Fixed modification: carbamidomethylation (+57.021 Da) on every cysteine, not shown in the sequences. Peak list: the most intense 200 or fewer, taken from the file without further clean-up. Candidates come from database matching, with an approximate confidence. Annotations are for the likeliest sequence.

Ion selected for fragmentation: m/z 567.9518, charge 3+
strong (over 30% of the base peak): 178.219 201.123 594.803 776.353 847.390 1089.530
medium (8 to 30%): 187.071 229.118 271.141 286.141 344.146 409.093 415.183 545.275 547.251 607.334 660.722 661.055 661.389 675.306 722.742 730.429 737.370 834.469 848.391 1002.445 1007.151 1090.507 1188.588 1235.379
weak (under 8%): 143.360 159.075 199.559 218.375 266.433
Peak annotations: int DA-CO at 159.075; int DA at 187.071; a2 at 201.123; b2 at 229.118; int DAV at 286.141; b3 at 344.146; b4 at 415.183; y4 at 547.251; y9²⁺ at 594.803; y5 at 675.306; y12²⁺ at 737.370; y6 at 776.353; y7 at 847.390; y7+i at 848.391; y8 at 1089.530; y9 at 1188.588
Top candidate: DLDAVVK(+114.04)ATQEENR (confidence 0.99)
Modifications: a diglycine remnant of ubiquitin on K7
Theoretical neutral mass: 1700.8329 Da
Intensity explained: 61%
Bonds covered: 9 of 13
Observed mass: 1700.834 Da
Residues the ladder does not order: D1-L2, E11-R14

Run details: Source species: Homo sapiens. Experimental condition: strain: HEK293T; material: cells; extract: K-ε-GG ubiquitin remnant peptide enrichment. Protein digestion was performed with trypsin. Measured on Orbitrap Fusion Lumos (HCD).